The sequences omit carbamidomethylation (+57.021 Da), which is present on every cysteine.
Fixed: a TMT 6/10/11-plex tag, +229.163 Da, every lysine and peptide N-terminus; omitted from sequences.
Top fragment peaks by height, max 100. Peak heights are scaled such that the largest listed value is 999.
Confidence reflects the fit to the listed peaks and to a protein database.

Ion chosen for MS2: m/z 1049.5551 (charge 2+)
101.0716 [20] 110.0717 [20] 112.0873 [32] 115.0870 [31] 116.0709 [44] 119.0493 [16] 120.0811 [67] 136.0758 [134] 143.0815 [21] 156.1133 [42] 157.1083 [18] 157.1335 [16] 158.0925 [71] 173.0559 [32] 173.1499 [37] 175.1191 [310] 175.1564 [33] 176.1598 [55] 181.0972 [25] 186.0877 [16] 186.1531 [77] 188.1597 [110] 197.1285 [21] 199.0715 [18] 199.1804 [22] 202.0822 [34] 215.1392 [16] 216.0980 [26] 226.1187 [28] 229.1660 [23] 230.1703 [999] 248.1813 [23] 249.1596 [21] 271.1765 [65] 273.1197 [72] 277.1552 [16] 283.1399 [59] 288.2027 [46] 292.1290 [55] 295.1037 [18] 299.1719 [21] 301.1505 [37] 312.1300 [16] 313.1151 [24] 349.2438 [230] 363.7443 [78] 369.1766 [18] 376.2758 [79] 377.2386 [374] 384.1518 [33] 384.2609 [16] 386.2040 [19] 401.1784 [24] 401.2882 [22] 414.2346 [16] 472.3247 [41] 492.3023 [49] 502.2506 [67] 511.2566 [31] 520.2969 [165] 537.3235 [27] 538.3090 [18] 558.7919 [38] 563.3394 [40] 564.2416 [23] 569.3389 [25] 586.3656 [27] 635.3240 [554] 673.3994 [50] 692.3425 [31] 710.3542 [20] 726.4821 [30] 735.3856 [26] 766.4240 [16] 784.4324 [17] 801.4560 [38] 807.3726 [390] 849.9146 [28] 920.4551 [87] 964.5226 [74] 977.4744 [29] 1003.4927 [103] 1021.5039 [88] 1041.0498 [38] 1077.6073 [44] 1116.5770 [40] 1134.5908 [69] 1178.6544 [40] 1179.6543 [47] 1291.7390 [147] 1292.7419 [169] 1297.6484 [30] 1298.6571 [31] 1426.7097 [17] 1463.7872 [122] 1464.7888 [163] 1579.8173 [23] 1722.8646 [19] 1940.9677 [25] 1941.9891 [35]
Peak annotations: {"y1 +R": 175.1191, "y2 +L": 288.2027, "y3 +I": 401.2882, "y4 +A": 472.3247, "y5 +N": 586.3656, "y6 +S": 673.3994, "y7 +Q": 801.4560, "y8 +Y": 964.5226, "y9 +L": 1077.6073, "y10 +T": 1178.6544, "y11 +L": 1291.7390, "y13 +GD": 1463.7872, "b1 +F": 377.2386, "b2 +E(me)": 520.2969, "b3 +D": 635.3240, "b4 +G": 692.3425, "b5 +D": 807.3726, "b6 +L": 920.4551, "b7 +T": 1021.5039, "b8 +L": 1134.5908, "b9 +Y": 1297.6484, "y1-18": 157.1083, "y1-17": 158.0925, "y2-17": 271.1765, "y3-17": 384.2609, "y5-17": 569.3389, "y7-17": 784.4324, "b7-18": 1003.4927, "b8-18": 1116.5770, "a1": 349.2438, "a2": 492.3023, "prec-17^2": 1041.0498, "internal-DG": 173.0559, "internal-NA": 186.0877, "internal-LT-18": 197.1285, "internal-SN": 202.0822, "internal-LT": 215.1392, "internal-QS": 216.0980, "internal-LY-28": 249.1596, "internal-SNA": 273.1197, "internal-LY": 277.1552, "internal-YQ": 292.1290, "internal-NAI": 299.1719, "internal-SNAI": 386.2040, "internal-QSNA": 401.1784, "imm(Q)": 101.0716, "imm(R-17)": 112.0873, "imm(F)": 120.0811, "imm(Y)": 136.0758, "tag ion": 230.1703, "y10 iso1": 1179.6543, "y11 iso1": 1292.7419, "b9 iso1": 1298.6571, "y13 iso1": 1464.7888}
Best hit: FE(me)DGDLTLYQSNAILR
Reliability: fairly high, 90%
Mods: methylation on E2 | Theoretical neutral mass: 2097.0945 Da | Intensity explained: 78% | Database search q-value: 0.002 | Precursor neutral mass: 2097.096 Da | Stretches of unproven order: none

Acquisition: The origin of the sample is Mus musculus. Sample details: strain: C57BL/6 background; material: tibialis anterior muscle; health: mixed: healthy and Duchenne muscular dystrophy models; time: 16 weeks of age; multiplexed genotypes: wild type, mdx, mdx52 (3 mice each); fraction: IEF fraction 21. Protein cleavage by trypsin. Instrument: Q Exactive; fragmentation: HCD.